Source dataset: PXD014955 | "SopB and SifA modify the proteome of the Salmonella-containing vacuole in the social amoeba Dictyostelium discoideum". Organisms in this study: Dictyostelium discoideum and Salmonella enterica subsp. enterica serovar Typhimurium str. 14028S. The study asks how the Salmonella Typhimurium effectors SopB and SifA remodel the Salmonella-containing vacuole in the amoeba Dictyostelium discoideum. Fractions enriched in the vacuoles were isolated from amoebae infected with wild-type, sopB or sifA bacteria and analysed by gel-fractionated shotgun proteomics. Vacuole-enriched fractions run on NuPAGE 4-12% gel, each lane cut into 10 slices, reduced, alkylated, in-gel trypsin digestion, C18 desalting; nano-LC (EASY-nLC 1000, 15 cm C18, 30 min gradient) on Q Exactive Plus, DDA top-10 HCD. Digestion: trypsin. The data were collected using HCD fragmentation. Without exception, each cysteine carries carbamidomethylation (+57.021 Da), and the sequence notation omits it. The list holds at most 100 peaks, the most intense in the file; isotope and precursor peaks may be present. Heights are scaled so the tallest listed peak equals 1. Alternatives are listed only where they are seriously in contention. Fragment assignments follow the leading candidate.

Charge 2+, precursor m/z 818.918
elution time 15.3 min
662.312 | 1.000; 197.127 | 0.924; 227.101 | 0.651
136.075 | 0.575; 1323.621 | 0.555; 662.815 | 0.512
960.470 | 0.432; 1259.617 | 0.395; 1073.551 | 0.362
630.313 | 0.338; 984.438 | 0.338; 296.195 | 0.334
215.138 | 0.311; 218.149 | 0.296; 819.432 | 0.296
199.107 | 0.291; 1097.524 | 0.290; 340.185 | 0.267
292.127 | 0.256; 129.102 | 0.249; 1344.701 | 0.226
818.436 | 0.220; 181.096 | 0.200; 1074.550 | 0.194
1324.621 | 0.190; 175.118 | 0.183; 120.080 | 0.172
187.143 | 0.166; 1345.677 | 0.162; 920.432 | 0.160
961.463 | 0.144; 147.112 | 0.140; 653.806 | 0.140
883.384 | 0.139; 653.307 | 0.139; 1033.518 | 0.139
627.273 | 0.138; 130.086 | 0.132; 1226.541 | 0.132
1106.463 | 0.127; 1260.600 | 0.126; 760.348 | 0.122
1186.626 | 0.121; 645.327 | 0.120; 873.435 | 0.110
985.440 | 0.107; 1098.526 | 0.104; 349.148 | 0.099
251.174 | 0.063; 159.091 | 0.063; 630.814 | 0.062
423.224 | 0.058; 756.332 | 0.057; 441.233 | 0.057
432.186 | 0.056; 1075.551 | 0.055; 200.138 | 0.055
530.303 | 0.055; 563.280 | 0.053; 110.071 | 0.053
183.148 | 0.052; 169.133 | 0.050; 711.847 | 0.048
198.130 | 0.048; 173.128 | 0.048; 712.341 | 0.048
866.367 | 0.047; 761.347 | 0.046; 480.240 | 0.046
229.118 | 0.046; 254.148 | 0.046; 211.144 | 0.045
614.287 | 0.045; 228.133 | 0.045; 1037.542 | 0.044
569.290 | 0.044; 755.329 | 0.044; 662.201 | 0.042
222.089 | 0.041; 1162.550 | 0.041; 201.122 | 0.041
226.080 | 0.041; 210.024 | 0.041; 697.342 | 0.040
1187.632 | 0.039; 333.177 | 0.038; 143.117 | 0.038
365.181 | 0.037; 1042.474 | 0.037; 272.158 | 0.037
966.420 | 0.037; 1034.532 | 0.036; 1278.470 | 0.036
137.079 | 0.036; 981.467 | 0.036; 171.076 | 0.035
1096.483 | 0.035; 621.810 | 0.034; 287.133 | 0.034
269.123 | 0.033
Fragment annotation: 147.11 (y1), 218.15 (y2), 333.18 (y3), 480.24 (y4), 627.27 (y5), 755.33 (y6), 883.38 (y7), 984.44 (y8), 1097.52 (y9), 1323.62 (y11), 662.31 (y11^2), 711.85 (y12^2), 215.14 (b2), 129.10 (y1-H2O), 130.09 (y1-NH3), 200.14 (y2-H2O), 201.12 (y2-NH3), 563.28 (y5-CH4SO), 866.37 (y7-NH3), 966.42 (y8-H2O), 1259.62 (y11-CH4SO), 630.31 (y11-CH4SO^2), 653.31 (y11-H2O^2), 653.81 (y11-NH3^2), 197.13 (b2-H2O), 296.20 (b3-H2O), 187.14 (a2), 199.11 (int. PE-CO), 227.10 (int. PE), 340.19 (int. PEL), 441.23 (int. PELT), 569.29 (int. PELTQ), 120.08 (imm. F), 198.13 (b2-H2O 13C), 630.81 (y11-CH4SO^2 13C), 662.82 (y11^2 13C), 985.44 (y8 13C), 1098.53 (y9 13C), 1324.62 (y11 13C)
Interpretation: ITVPELTQQM(ox)FDAK
Confidence in the match: confident, 99%
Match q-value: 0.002
Source protein: Tubulin beta chain (tubB, P32256)
Neutral mass: 1635.821 Da
Residues whose order the peaks leave open: I1-T2, P4-E5